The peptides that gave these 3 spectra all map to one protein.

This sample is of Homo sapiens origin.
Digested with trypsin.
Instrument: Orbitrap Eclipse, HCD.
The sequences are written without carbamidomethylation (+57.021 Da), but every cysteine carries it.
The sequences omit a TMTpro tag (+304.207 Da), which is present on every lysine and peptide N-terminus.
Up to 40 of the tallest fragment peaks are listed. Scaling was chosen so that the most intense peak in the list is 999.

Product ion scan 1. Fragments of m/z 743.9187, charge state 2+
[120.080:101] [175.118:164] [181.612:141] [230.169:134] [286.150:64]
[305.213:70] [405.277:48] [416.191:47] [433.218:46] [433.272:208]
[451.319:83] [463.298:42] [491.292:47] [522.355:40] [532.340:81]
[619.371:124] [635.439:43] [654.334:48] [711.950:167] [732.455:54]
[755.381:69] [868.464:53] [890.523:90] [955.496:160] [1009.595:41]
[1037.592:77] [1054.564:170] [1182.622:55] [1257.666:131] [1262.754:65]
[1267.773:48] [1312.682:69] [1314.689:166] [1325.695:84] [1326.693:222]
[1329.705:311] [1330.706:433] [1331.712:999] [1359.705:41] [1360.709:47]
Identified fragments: [(120.080, "imm F"), (175.118, "y1"), (286.150, "y2-NH3"), (305.213, "tag ion"), (405.277, "a1"), (433.218, "y3-NH3"), (433.272, "b1"), (532.340, "b2"), (619.371, "b3"), (654.334, "y5"), (732.455, "b4"), (755.381, "y6"), (868.464, "y7"), (890.523, "b6"), (955.496, "y8"), (1009.595, "a7"), (1037.592, "b7"), (1054.564, "y9")]
Best hit: QVSITGFFQR
P(correct): 0.99
Lower-ranked matches: -

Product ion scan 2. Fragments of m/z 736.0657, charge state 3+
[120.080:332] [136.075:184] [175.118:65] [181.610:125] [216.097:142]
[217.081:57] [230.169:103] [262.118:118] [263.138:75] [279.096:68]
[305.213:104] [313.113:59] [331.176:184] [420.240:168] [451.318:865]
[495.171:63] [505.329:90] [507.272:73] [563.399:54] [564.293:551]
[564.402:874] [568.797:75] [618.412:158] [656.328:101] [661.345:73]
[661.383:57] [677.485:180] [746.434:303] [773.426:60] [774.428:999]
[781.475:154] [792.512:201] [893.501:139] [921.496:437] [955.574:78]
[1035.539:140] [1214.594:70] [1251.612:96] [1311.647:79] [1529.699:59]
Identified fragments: [(120.080, "imm F"), (136.075, "imm Y"), (216.097, "internal NT"), (217.081, "internal TD"), (262.118, "internal FN"), (279.096, "internal DY"), (305.213, "tag ion"), (420.240, "b1"), (451.318, "y1"), (495.171, "internal TDYD"), (507.272, "b2"), (564.293, "b3"), (564.402, "y2"), (661.345, "b4"), (677.485, "y3"), (746.434, "a5"), (773.426, "y10++"), (774.428, "b5"), (792.512, "y4"), (893.501, "a6"), (921.496, "b6"), (955.574, "y5"), (1035.539, "b7"), (1251.612, "b9"), (1529.699, "b11")]
Best hit: DSGPLFNTDYDILK
P(correct): 0.99
Lower-ranked matches: -

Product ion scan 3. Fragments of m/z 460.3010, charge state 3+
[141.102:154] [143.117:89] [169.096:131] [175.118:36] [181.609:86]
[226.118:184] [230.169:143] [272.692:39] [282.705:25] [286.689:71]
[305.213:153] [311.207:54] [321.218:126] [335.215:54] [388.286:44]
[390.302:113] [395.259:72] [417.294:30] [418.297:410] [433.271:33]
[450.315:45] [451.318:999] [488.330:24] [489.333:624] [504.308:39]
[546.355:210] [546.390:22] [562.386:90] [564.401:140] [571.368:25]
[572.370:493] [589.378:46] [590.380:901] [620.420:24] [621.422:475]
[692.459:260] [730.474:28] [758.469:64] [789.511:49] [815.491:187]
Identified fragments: [(141.102, "internal PA-CO"), (169.096, "internal PA"), (226.118, "internal PAG"), (282.705, "y2++"), (305.213, "tag ion"), (390.302, "a1"), (395.259, "y5++"), (418.297, "b1"), (451.318, "y1"), (489.333, "b2"), (546.390, "y2-H2O"), (562.386, "a3"), (564.401, "y2"), (572.370, "b3-H2O"), (590.380, "b3"), (621.422, "y3"), (692.459, "y4"), (730.474, "a5"), (758.469, "b5"), (789.511, "y5"), (815.491, "b6")]
Best hit: LATPAGLK
P(correct): 0.99
Lower-ranked matches: -

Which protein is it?
DNA polymerase delta subunit 3 (POLD3, Q15054).

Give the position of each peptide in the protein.
DSGPLFNTDYDILK (110-123), LATPAGLK (275-282), QVSITGFFQR (456-465).

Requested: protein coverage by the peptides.
32 of 466 residues covered (7%).